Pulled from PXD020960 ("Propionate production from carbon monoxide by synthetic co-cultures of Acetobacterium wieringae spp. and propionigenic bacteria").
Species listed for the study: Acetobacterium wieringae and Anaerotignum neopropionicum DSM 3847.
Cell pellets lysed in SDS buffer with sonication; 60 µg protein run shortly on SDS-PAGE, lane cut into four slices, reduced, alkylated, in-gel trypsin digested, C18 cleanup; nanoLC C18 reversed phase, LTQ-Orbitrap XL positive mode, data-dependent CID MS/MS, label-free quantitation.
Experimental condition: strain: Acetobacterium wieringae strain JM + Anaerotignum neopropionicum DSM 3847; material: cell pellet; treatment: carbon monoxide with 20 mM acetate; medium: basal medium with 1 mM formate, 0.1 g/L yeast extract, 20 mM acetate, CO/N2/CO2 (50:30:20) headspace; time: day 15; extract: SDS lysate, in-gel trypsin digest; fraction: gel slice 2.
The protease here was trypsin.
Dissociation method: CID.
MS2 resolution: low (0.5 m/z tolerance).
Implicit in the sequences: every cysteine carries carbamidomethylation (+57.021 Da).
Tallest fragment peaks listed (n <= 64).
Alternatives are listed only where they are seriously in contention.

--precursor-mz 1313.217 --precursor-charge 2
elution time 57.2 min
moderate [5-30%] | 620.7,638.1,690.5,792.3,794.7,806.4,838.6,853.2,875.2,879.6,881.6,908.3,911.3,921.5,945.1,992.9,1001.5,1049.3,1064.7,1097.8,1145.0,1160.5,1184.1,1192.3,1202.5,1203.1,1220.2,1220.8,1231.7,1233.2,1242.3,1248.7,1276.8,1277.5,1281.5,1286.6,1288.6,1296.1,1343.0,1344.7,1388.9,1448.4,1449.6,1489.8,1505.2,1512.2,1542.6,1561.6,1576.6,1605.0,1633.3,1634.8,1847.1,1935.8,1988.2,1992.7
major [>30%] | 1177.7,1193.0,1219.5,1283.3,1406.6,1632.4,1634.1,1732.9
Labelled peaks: y7 (690.5), y11 (1064.7), y12 (1177.7), y13 (1248.7), y15 (1406.6), y18 (1634.1), y19 (1732.9), y22 (1988.2), y28++ (1193.0), y29++ (1242.3), b9 (638.1), b14 (1049.3), b16 (1219.5), b17 (1276.8), b24 (1935.8), y12-NH3 (1160.5), y13-NH3 (1231.7), y15-H2O (1388.9), y29-H2O++ (1233.2), a21 (1605.0)
Suggested sequence: AAVPGGGGAAALVGAVGTALAGM(ox)VGNLTTGK
Reliability: probable
Molecular formula: C112H193N33O37S
Protein: Cyclodeaminase/cyclohydrolase family protein (fchA, A0A1F2PCK9)
Protein positions: 29-59
Neutral mass: 2624.419 Da